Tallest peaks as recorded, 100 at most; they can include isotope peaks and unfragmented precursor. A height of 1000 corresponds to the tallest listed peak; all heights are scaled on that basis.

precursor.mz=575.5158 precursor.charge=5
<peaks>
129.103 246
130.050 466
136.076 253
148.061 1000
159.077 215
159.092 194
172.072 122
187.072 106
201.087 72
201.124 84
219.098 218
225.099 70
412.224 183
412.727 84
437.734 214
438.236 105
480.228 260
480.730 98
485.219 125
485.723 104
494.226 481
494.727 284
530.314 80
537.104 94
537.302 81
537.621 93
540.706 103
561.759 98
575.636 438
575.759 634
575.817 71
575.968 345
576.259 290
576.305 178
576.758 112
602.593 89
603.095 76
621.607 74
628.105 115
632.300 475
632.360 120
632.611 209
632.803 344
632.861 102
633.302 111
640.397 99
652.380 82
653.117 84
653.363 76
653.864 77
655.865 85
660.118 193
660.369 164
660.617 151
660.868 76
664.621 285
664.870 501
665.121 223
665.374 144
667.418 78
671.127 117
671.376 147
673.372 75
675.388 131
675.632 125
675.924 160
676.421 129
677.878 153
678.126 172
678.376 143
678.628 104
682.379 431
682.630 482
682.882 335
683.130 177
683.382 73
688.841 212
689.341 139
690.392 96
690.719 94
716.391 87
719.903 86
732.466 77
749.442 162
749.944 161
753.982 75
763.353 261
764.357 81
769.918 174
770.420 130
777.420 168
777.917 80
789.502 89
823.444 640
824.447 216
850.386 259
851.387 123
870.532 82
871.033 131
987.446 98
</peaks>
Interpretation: RQWYESHYLLPLGRKKGAKLTEAE (confidence 0.90)
PTMs: none
Molecular formula: C131H205N37O36
Calculated mass: 2872.5348 Da
Matched intensity: 31%
Order not fixed by the main ion series: R1-E5, Y8-L9, P11-E22
Peak assignments: 130.050 is y1-H2O, 136.076 is imm. Y, 148.061 is y1, 159.092 is imm. W, 201.087 is y2-H2O, 219.098 is y2, 485.219 is b7-H2O 2+, 485.723 is b7-H2O 2+ iso1, 494.226 is b7 2+, 494.727 is b7 2+ iso1, 632.300 is b9 2+, 632.803 is b9 2+ iso1, 633.302 is b9 2+ iso2, 675.388 is y18 3+, 688.841 is b10 2+, 689.341 is b10 2+ iso1, 749.442 is y14 2+, 749.944 is y14 2+ iso1, 763.353 is b5, 764.357 is b5 iso1, 850.386 is b6, 851.387 is b6 iso1, 987.446 is b7

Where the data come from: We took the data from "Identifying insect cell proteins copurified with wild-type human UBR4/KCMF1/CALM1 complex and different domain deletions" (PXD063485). The sample was obtained from Trichoplusia ni. Complexes overexpressed in High Five cells, purified by HisTrap and size-exclusion chromatography; in-solution urea denaturation, DTT/IAA, digestion with trypsin, LysC or AspN (semi-specific N-terminal search); Orbitrap Exploris 480. Recorded for this sample: strain: High Five cells; material: purified recombinant human UBR4/KCMF1/CALM1 complex with copurified insect proteins; extract: HisTrap affinity and size-exclusion purification. The protease here was Asp-N. Which instrument and fragmentation? Orbitrap Exploris 480 and HCD.